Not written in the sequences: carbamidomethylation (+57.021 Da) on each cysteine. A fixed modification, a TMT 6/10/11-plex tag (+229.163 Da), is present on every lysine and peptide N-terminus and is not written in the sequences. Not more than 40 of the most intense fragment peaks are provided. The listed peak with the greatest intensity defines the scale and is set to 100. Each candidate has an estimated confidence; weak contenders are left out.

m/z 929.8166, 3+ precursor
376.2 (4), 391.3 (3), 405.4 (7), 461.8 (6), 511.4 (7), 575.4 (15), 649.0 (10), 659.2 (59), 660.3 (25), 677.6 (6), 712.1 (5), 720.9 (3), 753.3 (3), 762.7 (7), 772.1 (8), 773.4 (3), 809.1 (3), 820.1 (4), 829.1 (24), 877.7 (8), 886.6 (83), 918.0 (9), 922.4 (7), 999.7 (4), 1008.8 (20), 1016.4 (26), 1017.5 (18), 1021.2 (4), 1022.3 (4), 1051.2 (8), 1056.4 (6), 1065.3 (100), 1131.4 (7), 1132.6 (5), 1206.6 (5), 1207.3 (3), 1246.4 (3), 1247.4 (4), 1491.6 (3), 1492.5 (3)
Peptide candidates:
1) ANCPHIVQFGSTDDPFLPWK - 99%
Modified residues: only the fixed ones; Molecular formula: C123[13C]8H193N29[15N]2O34S; Theoretical neutral mass: 2786.4256 Da; Bonds covered: 12 of 19; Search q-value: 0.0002; Precursor neutral mass: 2786.428 Da
Peak identities: 376.2: y1; 461.8: b6++; 575.4: b8++; 649.0: b9++; 659.2: y3; 660.3: y3 isotope; 720.9: b11++; 772.1: y4; 809.1: b5; 829.1: b13++; 886.6: b14++; 922.4: b6; 1008.8: b16++; 1016.4: y6; 1017.5: y6 isotope; 1021.2: b7; 1065.3: b17++; 1206.6: b19++; 1246.4: y8; 1491.6: y11; 1492.5: y11 isotope

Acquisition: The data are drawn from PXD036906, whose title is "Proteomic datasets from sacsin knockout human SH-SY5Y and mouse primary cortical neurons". Species of origin: Mus musculus. enzyme=trypsin. Fragmentation mode: CID. Fragment m/z values are accurate only to about 0.5.